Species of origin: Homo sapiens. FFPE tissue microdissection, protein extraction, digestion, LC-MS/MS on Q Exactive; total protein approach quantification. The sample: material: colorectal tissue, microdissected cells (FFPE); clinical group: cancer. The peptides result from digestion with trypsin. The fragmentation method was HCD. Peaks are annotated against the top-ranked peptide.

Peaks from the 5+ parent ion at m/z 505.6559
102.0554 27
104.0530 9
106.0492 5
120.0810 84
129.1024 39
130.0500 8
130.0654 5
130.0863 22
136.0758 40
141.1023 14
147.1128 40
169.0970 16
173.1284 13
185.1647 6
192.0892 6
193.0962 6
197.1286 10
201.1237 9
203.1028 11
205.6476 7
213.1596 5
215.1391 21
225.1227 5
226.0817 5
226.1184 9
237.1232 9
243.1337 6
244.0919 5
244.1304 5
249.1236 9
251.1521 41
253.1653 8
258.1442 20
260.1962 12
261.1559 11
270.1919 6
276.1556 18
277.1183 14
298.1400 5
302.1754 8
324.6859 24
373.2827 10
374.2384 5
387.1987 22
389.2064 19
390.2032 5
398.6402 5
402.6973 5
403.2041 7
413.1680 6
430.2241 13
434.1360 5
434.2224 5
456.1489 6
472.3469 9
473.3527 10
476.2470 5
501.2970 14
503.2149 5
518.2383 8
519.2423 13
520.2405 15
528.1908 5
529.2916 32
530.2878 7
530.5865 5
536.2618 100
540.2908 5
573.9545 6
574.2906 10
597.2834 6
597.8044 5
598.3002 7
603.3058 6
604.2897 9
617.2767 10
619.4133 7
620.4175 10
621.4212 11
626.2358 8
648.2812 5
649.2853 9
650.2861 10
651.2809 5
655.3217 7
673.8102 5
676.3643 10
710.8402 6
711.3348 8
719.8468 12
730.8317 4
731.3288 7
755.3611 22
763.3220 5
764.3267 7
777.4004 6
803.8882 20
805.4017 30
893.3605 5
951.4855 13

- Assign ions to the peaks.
  E immonium 102.0554
F immonium 120.0810
y1-H2O 129.1024
y1-NH3 130.0863
y1 147.1128
y2-NH3 244.1304
b2-NH3 253.1653
y2 261.1559
b2 270.1919
internal PAE 298.1400
y3 374.2384
internal FEL 390.2032
b6^2 403.2041
internal PAEN[Deamidated] 413.1680
b3 430.2241
y8^2 476.2470
a4 501.2970
internal PAEN[Deamidated]D 528.1908
b4 529.2916
y14^3 536.2618
y9^2 540.2908
y15^3 573.9545
y15^3 iso1 574.2906
y10^2 597.8044
y11^2 655.3217
b5 676.3643
y12-H2O^2 710.8402
y12-NH3^2 711.3348
y12^2 719.8468
y13^2 755.3611
y14^2 803.8882
b6 805.4017
y8 951.4855

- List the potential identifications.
  LRC[Carbamidomethyl]VFELPAEN[Deamidated]DKPHDVEINK
How sure: confident, 99%

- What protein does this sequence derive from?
  Vesicle-associated membrane protein-associated protein B/C (VAPB, O95292), residues 119 to 139.

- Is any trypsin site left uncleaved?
  Yes; the enzyme missed 1, after R2.

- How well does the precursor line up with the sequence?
  Against the calculated m/z of 505.6558, the error is +0.1 ppm.

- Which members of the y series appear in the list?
  y1, y2, y3, y8, y9, y10, y11, y12, y13, y14 and y15.